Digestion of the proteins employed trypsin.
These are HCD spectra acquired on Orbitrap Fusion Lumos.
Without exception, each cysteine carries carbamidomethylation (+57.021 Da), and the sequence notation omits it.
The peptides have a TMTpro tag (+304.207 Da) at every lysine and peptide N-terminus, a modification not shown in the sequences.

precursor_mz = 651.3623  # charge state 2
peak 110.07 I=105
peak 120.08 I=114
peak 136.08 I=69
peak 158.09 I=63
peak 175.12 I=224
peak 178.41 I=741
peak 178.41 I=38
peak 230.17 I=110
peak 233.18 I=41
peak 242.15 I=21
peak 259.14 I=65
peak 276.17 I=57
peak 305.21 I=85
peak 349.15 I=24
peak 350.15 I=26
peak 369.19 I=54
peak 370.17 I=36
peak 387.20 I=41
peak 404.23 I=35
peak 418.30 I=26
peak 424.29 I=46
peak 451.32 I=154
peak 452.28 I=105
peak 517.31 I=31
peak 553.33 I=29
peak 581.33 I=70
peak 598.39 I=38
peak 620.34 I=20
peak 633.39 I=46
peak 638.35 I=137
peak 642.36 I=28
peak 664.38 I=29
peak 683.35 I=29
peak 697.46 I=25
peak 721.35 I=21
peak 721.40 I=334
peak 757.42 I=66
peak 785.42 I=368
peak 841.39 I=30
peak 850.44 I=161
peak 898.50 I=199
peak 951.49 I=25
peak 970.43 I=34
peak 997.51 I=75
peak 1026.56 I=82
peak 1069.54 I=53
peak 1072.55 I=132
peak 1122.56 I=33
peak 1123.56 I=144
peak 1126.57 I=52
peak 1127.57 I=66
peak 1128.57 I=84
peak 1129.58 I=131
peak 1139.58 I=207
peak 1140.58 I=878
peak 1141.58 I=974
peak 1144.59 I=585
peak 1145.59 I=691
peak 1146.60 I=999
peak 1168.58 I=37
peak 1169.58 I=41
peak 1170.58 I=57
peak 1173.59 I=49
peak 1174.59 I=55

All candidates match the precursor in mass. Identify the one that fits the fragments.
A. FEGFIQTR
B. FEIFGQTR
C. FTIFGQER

FEGFIQTR, option A. Looking at matched b and y ions, we get 13 for A, 9 for B and 4 for C.

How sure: confident
Annotated peaks:
b4+ 785.42
y6+ 721.40
y1+ 175.12
b5+ 898.50
y7+ 850.44
b3+ 638.35
imm(F) 120.08
b1+ 452.28
tag ion 305.21
b6+ 1026.56
b2+ 581.33
a4+ 757.42
y2-NH3+ 259.14
y1-NH3+ 158.09
y2+ 276.17
a1+ 424.29
y3-NH3+ 387.20
y3+ 404.23
y4+ 517.31
y5+ 664.38
a2+ 553.33
prec-H2O++ 642.36